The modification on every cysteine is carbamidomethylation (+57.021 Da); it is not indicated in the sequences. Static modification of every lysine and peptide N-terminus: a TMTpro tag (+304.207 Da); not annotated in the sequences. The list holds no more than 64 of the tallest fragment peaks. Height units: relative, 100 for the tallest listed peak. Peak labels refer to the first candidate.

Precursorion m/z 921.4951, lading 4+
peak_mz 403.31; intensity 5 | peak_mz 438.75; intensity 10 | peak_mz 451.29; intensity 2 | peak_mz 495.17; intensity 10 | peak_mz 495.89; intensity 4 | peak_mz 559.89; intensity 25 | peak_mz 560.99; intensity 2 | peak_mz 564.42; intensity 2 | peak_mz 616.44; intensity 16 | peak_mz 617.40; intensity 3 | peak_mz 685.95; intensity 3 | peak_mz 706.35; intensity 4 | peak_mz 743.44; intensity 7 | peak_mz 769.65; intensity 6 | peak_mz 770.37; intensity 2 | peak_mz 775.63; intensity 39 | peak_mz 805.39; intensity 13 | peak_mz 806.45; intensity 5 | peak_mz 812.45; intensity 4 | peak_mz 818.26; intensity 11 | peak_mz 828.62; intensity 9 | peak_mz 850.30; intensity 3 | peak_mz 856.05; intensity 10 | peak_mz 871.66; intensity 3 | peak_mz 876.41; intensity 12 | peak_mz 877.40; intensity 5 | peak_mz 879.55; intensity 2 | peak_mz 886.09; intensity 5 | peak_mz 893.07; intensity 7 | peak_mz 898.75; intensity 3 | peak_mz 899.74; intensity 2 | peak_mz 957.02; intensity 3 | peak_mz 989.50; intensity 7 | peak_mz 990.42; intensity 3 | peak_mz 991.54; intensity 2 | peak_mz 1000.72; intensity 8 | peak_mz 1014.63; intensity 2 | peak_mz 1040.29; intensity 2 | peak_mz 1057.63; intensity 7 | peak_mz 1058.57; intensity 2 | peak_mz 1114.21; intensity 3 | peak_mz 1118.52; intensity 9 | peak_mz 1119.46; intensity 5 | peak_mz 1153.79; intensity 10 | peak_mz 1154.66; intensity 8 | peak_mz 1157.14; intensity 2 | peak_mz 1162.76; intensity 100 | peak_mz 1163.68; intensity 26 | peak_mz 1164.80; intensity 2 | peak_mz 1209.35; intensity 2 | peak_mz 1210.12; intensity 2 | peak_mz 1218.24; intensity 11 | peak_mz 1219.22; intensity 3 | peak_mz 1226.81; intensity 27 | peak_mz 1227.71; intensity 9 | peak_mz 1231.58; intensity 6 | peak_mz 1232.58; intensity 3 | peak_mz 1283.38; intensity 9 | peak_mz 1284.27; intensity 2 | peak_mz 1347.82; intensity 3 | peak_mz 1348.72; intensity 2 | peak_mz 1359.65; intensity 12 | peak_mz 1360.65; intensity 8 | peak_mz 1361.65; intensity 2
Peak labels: 438.75 b6++; 451.29 y1; 559.89 b8++; 616.44 b9++; 685.95 y6++; 706.35 b4; 775.63 y15+++; 805.39 b5; 806.45 b5 isotope; 818.26 y16+++; 828.62 y9++; 856.05 y17+++; 876.41 b6; 877.40 b6 isotope; 886.09 b14++; 957.02 y11++; 989.50 b7; 990.42 b7 isotope; 1000.72 y12++; 1014.63 b16++; 1057.63 y13++; 1114.21 y14++; 1118.52 b8; 1119.46 b8 isotope; 1153.79 y15-H2O++; 1157.14 b19++; 1162.76 y15++; 1226.81 y16++; 1231.58 b9; 1232.58 b9 isotope; 1283.38 y17++; 1347.82 y18++; 1359.65 b10; 1360.65 b10 isotope
Candidate sequences:
1. TQDGVALEIQPLNSQEGIDNEEKDK: 0.99
Chemical formula: C139[13C]21H263N35[15N]6O56; Calculated mass: 3681.9519 Da; Precursor error: -0.2 ppm; Bonds covered: 14 of 24; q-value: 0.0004; Protein's organism: Homo sapiens; Neutral mass: 3681.951 Da; Stretches of unproven order: T1-G4, Q15-E16, G17-D19, N20-D24

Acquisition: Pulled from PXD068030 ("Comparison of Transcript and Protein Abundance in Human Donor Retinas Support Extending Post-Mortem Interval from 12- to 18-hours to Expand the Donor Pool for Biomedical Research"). The biological material was derived from Homo sapiens. The sample: material: retina (macular punch inferior to fovea); mixed in multiplex: post-mortem interval 12 h and 18 h, 7 donors; fraction: high pH fraction 22% acetonitrile. The protease here was trypsin. Acquired on Orbitrap Eclipse with CID. Expect fragment mass errors of up to 0.5 m/z.